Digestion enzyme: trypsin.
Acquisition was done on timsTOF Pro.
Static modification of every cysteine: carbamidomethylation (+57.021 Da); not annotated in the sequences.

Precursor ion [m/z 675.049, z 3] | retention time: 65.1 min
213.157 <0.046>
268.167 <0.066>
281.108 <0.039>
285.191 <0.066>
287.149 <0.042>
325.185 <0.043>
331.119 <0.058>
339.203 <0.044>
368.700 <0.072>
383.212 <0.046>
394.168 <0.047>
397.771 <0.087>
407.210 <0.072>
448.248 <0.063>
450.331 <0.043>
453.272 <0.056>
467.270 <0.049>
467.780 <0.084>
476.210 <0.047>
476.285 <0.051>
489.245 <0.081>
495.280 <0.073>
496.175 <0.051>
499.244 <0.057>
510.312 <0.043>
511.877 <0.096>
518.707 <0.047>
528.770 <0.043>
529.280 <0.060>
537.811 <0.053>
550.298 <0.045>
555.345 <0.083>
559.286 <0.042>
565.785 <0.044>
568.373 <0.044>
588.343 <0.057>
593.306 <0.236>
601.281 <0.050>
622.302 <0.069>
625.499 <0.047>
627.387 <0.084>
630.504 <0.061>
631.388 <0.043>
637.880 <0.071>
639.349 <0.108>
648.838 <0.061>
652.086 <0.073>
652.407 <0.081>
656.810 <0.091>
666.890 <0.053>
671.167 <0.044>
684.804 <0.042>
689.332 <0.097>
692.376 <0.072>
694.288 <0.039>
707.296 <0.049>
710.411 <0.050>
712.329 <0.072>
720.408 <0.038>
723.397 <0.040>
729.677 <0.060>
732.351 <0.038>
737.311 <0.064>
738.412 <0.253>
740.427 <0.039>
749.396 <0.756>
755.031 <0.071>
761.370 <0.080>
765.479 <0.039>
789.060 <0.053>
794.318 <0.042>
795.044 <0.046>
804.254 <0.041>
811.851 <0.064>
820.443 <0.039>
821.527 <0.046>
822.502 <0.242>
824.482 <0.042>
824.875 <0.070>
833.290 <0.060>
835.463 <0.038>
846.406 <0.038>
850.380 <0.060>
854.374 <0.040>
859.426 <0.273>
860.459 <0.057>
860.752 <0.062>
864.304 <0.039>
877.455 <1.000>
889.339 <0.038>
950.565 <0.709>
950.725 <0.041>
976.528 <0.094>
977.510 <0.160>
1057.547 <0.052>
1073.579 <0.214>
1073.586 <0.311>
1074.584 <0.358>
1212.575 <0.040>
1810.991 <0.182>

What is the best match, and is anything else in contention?
VLVKDPLGQPVQGVSVMTR - high, 99%

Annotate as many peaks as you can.
877.46 = y8, 749.40 = y7, 950.57 = b9, 822.50 = b8, 593.31 = y5, 1073.58 = y10, 1810.99 = y17, 976.53 = y9, 555.35 = b5, 489.25 = y4-NH3, 652.41 = b6, 407.21 = y3, 692.38 = y6, 637.88 = b12^2+, 268.17 = internal PLG, 467.27 = b9-NH3^2+, 213.16 = b2, 325.19 = internal QPV, 528.77 = y10-NH3^2+, 765.48 = b7

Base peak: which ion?
The peak at m/z 877.455 is the ion y8, which here means the last 8 residues (QGVSVMTR), charge 1+.

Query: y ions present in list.
y3, y5, y6, y7, y8, y9, y10 and y17.

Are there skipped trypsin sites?
Uncut after K4; total 1.

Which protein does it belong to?
Complement C5-like (LOC109063268, A0A9R0AVY4, Cyprinus carpio), residues 373 to 391; the same sequence is also encoded elsewhere (other genes: 3).